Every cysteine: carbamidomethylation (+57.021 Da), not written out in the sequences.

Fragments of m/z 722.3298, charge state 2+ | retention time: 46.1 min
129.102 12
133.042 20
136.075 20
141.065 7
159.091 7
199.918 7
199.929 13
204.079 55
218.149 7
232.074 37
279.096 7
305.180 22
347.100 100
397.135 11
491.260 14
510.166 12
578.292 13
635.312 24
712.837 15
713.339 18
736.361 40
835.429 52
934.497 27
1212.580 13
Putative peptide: CADYVVTGSWSAK
How sure: 0.99
Modified residues: only the fixed ones; Molecular formula: C63H94N16O21S; Calculated monoisotopic mass: 1442.6500 Da; Bond coverage: 10 of 12; Protein's organism: Bos taurus; Order not fixed by the main ion series: C1-A2, A12-K13
Peaks accounted for: 129.10 y_1-H2O+; 133.04 a_1+; 136.08 imm Y; 159.09 imm W; 204.08 a_2+; 218.15 y_2+; 232.07 b_2+; 279.10 DY internal; 305.18 y_3+; 347.10 b_3+; 491.26 y_4+; 510.17 b_4+; 578.29 y_5+; 635.31 y_6+; 736.36 y_7+; 835.43 y_8+; 934.50 y_9+; 1212.58 y_11+

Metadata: Species sampled: Bos taurus. Experimental condition: strain: TBL20 (BL20 infected with Theileria annulata Hissar); material: extracellular vesicles from culture supernatant; treatment: Theileria annulata infection; time: 12 hours conditioning; medium: RPMI with 20% EV-depleted fetal calf serum; extract: ultracentrifugation EV pellet, tryptic digest. Enzymatic digestion was performed using trypsin. Run on Q Exactive.